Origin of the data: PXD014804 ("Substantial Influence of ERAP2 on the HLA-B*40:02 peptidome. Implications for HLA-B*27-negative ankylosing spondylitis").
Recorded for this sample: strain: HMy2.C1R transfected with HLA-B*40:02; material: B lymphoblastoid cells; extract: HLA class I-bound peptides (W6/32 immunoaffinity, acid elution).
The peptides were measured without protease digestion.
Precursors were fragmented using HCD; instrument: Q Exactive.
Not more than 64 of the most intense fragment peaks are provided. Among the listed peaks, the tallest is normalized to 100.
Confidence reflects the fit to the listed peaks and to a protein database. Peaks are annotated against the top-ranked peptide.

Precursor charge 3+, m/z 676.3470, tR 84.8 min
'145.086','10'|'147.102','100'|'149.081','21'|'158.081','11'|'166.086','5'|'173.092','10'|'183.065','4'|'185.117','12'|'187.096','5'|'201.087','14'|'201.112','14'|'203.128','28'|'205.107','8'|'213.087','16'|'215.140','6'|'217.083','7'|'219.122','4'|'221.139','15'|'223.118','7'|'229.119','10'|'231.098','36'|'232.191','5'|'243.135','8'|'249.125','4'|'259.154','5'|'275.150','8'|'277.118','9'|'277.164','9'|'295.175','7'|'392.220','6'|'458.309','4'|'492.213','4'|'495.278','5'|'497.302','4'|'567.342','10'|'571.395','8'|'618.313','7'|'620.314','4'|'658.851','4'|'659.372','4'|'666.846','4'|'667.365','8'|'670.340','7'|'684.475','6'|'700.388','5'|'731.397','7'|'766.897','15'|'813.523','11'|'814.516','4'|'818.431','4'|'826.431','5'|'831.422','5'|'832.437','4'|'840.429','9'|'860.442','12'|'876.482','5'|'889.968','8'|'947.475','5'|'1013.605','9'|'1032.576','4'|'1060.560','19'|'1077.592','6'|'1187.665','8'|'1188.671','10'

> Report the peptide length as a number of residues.
Peptide length = 16 residues.

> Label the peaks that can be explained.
{"b4": 618.313, "b5": 731.397, "b6": 860.442, "b7": 947.475, "b8": 1060.560, "b9": 1188.671, "b12^2+": 766.897, "b13^2+": 840.429, "b14^2+": 889.968, "y2-18": 231.098, "b13-18^2+": 831.422, "parent-18^3+": 670.340, "int(SQEF)": 492.213}

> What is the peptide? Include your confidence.
FRWQLESLKSQEFVET
P(correct): 99%

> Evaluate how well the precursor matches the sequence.
The theoretical m/z is 676.3459, which gives an error of +1.6 ppm.

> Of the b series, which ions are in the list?
b4, b5, b6, b7, b8, b9, b12, b13 and b14.

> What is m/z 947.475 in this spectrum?
mz=947.475; ion=b7; description=the first 7 residues (FRWQLES), charge 1+

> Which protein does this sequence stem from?
Tumor necrosis factor alpha-induced protein 3 (TNFAIP3, P21580), residues 140 to 155.